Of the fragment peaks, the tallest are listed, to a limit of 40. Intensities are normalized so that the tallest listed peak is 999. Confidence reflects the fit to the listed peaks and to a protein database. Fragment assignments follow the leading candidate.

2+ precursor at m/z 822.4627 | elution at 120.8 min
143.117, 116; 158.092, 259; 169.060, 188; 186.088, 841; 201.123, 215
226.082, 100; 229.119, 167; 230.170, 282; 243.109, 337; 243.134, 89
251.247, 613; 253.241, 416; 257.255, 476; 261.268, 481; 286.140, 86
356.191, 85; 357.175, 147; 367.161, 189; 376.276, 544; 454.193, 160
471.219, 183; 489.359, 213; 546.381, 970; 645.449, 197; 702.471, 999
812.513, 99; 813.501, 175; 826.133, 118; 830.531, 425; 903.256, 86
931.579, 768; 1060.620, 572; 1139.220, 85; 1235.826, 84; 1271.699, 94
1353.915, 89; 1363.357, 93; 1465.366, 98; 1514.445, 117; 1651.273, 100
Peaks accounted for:
- 158.092: a_2
- 169.060: b_2-NH3
- 186.088: b_2
- 201.123: internal LD-CO
- 226.082: b_3-NH3
- 229.119: internal LD
- 230.170: cleaved tag
- 243.109: b_3
- 243.134: internal IE
- 286.140: internal GLD
- 356.191: b_4
- 357.175: internal AGLD
- 376.276: y_1
- 454.193: b_5-NH3
- 471.219: b_5
- 489.359: y_2
- 546.381: y_3
- 645.449: y_4
- 702.471: y_5
- 813.501: y_6-NH3
- 830.531: y_6
- 931.579: y_7
- 1060.620: y_8
- 1271.699: y_10-NH3
Leading candidate: NAGLDIETQGVGIK[TMT6plex], 99%
Mods: a TMT 6/10/11-plex tag on K14
Formula: C68[13C]4H123N18[15N]O24
Calculated monoisotopic mass: 1642.9093 Da
Precursor mass error: +0.9 ppm
Intensity explained: 71%
Backbone bonds with an ion: 12 of 13
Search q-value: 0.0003
Protein match: T-complex protein 1 subunit theta (MGAL_10B079740, A0A8B6CDY5)
Protein positions: 477-490
Organism: Mytilus galloprovincialis
Neutral mass: 1642.911 Da
Stretches of unproven order: N1-A2

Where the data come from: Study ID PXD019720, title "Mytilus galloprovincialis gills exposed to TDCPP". Species sampled: Mytilus galloprovincialis. Sample conditions: run type: fraction series; material: gills; mixed conditions: control, solvent control (acetone) and TDCPP 10 µg/L at 7 and 28 days; extract: high pH reversed-phase peptide fraction; fraction: fraction 2. enzyme=trypsin. Run on LTQ Orbitrap Elite.